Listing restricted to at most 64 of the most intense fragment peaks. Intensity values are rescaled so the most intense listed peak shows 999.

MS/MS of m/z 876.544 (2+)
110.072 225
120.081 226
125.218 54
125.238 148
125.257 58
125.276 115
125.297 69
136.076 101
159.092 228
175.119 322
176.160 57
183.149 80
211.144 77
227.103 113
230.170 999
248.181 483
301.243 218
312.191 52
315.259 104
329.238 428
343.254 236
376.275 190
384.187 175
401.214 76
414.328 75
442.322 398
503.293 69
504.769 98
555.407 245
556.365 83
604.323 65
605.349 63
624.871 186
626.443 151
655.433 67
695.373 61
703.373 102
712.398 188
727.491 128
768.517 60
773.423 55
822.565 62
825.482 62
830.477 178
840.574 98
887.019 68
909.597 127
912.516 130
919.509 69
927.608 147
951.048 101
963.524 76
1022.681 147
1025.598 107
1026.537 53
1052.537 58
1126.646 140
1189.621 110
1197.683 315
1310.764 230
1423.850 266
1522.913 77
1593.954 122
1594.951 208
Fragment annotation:
  175.12 y1
  401.21 y3
  712.40 y6
  825.48 y7
  912.52 y8
  1025.60 y9
  1126.65 y10
  1197.68 y11
  1310.76 y12
  1423.85 y13
  329.24 b1
  442.32 b2
  555.41 b3
  626.44 b4
  727.49 b5
  840.57 b6
  927.61 b7
  384.19 y3-NH3
  695.37 y6-NH3
  822.57 b6-H2O
  909.60 b7-H2O
  1022.68 b8-H2O
  301.24 a1
  414.33 a2
  183.15 int IP-CO
  211.14 int IP
  227.10 int PE
  312.19 int PIT
  230.17 whole tag
Best candidate: (+229.16)-VLLATLSIPITPER
Probability: 99%
Calculated monoisotopic mass: 1751.0760 Da; Explained intensity: 57%; Bond coverage: 10 of 13; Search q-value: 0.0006; Protein: Eukaryotic translation initiation factor 3 subunit A (EIF3A, A0A8C5B1G4); Protein positions: 322-335; Taxon: Gadus morhua

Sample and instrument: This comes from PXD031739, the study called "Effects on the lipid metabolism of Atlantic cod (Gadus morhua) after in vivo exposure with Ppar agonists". The sample was obtained from Gadus morhua. Sample details: material: liver. The digest was prepared with trypsin. Recorded with HCD fragmentation (instrument: Q Exactive).